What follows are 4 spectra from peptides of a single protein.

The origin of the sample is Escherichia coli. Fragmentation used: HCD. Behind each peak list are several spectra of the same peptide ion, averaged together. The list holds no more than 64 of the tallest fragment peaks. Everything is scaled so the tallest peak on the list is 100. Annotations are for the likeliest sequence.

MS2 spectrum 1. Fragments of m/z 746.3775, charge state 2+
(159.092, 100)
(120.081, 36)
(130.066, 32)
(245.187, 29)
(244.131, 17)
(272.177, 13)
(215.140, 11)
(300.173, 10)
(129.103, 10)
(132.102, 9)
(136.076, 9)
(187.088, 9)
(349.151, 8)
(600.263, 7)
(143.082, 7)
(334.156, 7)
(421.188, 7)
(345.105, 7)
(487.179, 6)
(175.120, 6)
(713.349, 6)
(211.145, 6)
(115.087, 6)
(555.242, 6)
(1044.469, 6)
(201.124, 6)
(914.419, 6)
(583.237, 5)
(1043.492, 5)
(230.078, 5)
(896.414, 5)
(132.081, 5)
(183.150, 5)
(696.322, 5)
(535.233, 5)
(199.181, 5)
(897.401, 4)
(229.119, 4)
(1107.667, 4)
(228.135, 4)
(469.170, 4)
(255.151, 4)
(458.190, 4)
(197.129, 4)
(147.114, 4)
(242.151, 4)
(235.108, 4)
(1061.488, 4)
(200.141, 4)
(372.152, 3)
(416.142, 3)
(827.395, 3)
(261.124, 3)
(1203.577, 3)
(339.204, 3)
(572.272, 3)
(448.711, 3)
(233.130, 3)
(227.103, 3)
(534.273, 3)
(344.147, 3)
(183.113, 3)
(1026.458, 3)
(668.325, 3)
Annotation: y1 = 132.102; y2 = 245.187; b2 = 143.082; b4 = 372.152; b5 = 487.179; b6 = 600.263; b7 = 713.349; b8 = 827.395; b9 = 914.419; b10 = 1061.488; b5-H2O = 469.170; b6-NH3 = 583.237; b7-NH3 = 696.322; b9-H2O = 896.414; b9-NH3 = 897.401; b10-H2O = 1043.492; b10-NH3 = 1044.469; a2 = 115.087; a6 = 572.272; int(LN-CO) = 200.141; int(DL-CO) = 201.124; int(LN) = 228.135; int(DL) = 229.119; int(ND) = 230.078; int(SF) = 235.108; int(WL-CO) = 272.177; int(WL) = 300.173; int(FW) = 334.156; int(DDL) = 344.147; int(NDD) = 345.105; int(NSF) = 349.151; int(ANDD) = 416.142; int(SFW) = 421.188; int(NDDL) = 458.190; int(SFWL) = 534.273; int(NSFW) = 535.233; imm(F) = 120.081; imm(W) = 159.092
Top hit: AANDDLLNSFWLL
Conf.: 0.99
Competing matches: nothing close

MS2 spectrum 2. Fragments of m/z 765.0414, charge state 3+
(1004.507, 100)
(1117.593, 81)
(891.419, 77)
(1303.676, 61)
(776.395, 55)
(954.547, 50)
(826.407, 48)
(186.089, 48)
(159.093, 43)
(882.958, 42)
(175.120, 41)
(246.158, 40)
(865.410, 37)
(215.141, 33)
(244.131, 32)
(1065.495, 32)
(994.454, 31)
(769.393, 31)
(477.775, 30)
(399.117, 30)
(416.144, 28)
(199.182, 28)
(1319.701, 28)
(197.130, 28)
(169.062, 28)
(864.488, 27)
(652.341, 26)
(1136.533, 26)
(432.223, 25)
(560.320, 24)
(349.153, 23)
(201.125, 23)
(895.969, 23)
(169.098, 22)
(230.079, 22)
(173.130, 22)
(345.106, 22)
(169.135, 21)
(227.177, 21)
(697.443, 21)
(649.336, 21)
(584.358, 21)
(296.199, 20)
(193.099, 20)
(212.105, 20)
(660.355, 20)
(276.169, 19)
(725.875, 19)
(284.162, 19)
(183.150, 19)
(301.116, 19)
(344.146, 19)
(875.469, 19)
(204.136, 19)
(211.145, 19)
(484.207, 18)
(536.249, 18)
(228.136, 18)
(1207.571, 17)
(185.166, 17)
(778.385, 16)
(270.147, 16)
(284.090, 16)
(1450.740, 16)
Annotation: y1 = 175.120; y2 = 246.158; y4 = 432.223; y5 = 560.320; y7 = 776.395; y8 = 891.419; y9 = 1004.507; y10 = 1117.593; y11 = 1303.676; y11²⁺ = 652.341; y12 = 1450.740; y12²⁺ = 725.875; y13²⁺ = 769.393; y14²⁺ = 826.407; y15²⁺ = 882.958; b2 = 186.089; b3 = 301.116; b4 = 416.144; b2-NH3 = 169.062; b3-NH3 = 284.090; b4-NH3 = 399.117; int(LL-CO) = 199.182; int(LL) = 227.177; int(LN) = 228.136; int(ND) = 230.079; int(DDL) = 344.146; int(NDD) = 345.106; int(NSF) = 349.153; imm(W) = 159.093
Top hit: ANDDLLNSFWLLDSEKGEAR
Conf.: 0.99
Competing matches: nothing close

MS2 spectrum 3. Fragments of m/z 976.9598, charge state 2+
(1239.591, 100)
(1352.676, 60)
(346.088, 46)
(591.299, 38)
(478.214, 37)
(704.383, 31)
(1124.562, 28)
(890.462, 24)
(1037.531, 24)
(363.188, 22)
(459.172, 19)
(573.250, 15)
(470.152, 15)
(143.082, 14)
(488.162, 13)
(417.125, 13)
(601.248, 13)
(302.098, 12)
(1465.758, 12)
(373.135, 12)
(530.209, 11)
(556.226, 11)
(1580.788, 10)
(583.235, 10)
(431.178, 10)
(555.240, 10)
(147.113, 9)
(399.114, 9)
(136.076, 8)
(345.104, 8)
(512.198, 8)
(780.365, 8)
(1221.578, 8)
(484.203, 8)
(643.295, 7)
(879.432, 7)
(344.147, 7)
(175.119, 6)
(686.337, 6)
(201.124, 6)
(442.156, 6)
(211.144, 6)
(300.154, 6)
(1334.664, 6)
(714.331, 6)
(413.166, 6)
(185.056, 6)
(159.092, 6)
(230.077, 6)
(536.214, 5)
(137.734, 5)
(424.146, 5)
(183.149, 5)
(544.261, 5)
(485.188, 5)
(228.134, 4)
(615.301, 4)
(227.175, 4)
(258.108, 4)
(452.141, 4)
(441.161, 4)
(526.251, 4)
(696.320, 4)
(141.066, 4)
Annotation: y1 = 147.113; y3 = 363.188; y4 = 478.214; y5 = 591.299; y6 = 704.383; y7 = 890.462; y8 = 1037.531; y9 = 1124.562; y10 = 1239.591; y11 = 1352.676; y12 = 1465.758; y13 = 1580.788; b2 = 143.082; b3 = 258.108; b4 = 373.135; b5 = 488.162; b6 = 601.248; b7 = 714.331; y10-H2O = 1221.578; y11-H2O = 1334.664; b5-H2O = 470.152; b6-H2O = 583.235; b7-H2O = 696.320; a6 = 573.250; a7 = 686.337; int(LL) = 227.175; int(AN(deam)D) = 302.098; int(DDL) = 344.147; int(N(deam)DD) = 346.088; int(AN(deam)DD) = 417.125; int(N(deam)DDL) = 459.172; int(N(deam)SFW) = 536.214; imm(W) = 159.092
Top hit: AAN(deam)DDLLN(deam)SFWLLDSEK
Conf.: 0.99
Competing matches: nothing close

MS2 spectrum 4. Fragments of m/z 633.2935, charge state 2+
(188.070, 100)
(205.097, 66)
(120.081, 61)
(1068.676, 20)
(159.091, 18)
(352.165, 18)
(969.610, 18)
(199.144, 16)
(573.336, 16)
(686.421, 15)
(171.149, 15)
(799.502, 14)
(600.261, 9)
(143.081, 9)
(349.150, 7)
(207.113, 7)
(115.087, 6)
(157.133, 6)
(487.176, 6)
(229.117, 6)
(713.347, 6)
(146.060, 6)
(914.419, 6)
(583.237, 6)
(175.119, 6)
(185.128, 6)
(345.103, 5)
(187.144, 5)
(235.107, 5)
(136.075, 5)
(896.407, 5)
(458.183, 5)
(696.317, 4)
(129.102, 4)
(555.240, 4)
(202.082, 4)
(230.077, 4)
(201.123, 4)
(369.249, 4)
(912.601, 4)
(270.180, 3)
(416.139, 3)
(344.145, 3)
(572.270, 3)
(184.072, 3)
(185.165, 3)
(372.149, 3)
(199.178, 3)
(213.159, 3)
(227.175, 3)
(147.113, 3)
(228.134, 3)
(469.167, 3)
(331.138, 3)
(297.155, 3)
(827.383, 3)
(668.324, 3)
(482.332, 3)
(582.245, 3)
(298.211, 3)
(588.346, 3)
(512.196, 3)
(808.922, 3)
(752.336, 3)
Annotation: y1 = 205.097; y2 = 352.165; b2 = 143.081; b4 = 372.149; b5 = 487.176; b6 = 600.261; b7 = 713.347; b8 = 827.383; b9 = 914.419; b5-H2O = 469.167; b6-H2O = 582.245; b6-NH3 = 583.237; b7-NH3 = 696.317; b9-H2O = 896.407; a2 = 115.087; a6 = 572.270; int(NSF-H2O) = 331.138; int(DDL) = 344.145; int(NDD) = 345.103; int(NSF) = 349.150; int(ANDD) = 416.139; int(NDDL) = 458.183; imm(F) = 120.081; imm(W) = 159.091
Top hit: AANDDLLNSFW
Conf.: 0.99
Competing matches: nothing close

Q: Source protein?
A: Autonomous glycyl radical cofactor (grcA, P68066).

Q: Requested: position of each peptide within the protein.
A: AANDDLLNSFW (10-20), AANDDLLNSFWLL (10-22), AANDDLLNSFWLLDSEK (10-26), ANDDLLNSFWLLDSEKGEAR (11-30).

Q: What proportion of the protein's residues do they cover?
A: Together they cover 21 out of 127 residues (17%).